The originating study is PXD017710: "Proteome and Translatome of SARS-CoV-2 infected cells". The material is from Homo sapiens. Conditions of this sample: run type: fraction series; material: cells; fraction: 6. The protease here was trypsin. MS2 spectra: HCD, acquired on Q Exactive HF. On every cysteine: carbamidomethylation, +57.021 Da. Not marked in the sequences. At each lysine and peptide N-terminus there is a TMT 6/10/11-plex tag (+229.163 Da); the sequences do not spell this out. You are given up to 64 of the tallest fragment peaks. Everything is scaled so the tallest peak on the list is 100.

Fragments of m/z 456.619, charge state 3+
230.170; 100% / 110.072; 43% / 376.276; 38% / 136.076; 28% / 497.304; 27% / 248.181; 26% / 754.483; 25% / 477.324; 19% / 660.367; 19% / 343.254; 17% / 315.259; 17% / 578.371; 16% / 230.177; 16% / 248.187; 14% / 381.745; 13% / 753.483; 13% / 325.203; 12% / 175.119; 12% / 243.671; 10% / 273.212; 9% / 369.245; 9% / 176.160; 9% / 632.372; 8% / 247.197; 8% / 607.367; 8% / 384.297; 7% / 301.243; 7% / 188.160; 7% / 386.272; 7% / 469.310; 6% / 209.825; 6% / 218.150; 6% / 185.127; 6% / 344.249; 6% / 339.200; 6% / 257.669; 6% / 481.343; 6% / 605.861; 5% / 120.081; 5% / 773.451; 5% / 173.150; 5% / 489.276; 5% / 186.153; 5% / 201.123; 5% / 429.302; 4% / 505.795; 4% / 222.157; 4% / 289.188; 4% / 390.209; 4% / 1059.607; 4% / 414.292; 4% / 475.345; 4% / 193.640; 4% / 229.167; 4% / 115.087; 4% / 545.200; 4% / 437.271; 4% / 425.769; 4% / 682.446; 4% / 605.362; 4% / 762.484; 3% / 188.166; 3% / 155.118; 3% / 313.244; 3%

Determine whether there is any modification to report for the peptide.
No, there is none to report.

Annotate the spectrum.
ion	m/z
immonium Y	136.076
b1++	193.640
cleaved tag	230.170
b2++	257.669
b3++	339.200
y1+	376.276
b1+	386.272
y2+	477.324
b2-NH3+	497.304
y3+	578.371
b3-NH3+	660.367
b4-NH3+	773.451

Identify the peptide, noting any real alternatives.
RQYLTTK, 0.99